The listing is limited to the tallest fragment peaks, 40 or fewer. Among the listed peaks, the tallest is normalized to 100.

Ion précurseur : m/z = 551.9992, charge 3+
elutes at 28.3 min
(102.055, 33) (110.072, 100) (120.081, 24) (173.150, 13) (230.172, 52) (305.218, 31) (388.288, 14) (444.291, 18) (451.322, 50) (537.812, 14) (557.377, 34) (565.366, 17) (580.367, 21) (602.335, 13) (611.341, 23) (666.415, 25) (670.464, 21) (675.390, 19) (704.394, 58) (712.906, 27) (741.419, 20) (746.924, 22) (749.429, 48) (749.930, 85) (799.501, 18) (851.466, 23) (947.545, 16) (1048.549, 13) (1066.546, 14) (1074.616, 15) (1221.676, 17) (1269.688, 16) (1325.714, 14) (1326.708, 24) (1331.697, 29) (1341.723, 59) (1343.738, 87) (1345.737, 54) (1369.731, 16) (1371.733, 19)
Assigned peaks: 102.055 is imm E, 305.218 is whole tag, 451.322 is y1, 537.812 is b6 2+, 557.377 is b2-NH3, 580.367 is y2, 602.335 is b7 2+, 670.464 is b3-NH3, 799.501 is b4-NH3, 1074.616 is b6
Plausible peptides: {"(+304.21)-RLLEEEEK(+304.21)": "strong"}
PTMs: a TMTpro tag on the N-terminus and a TMTpro tag on K8 | Formula: C60[13C]14H126N14[15N]4O23 | Precursor mass error: +9.9 ppm | Share of listed intensity explained: 21% | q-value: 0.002 | Taxon: Mus musculus | Residues the ladder does not order: R1-E6

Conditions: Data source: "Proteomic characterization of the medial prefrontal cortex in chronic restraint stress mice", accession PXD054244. This sample is of Mus musculus origin. Conditions of this sample: material: medial prefrontal cortex. Digestion was done with trypsin. The instrument used was Orbitrap Fusion Lumos.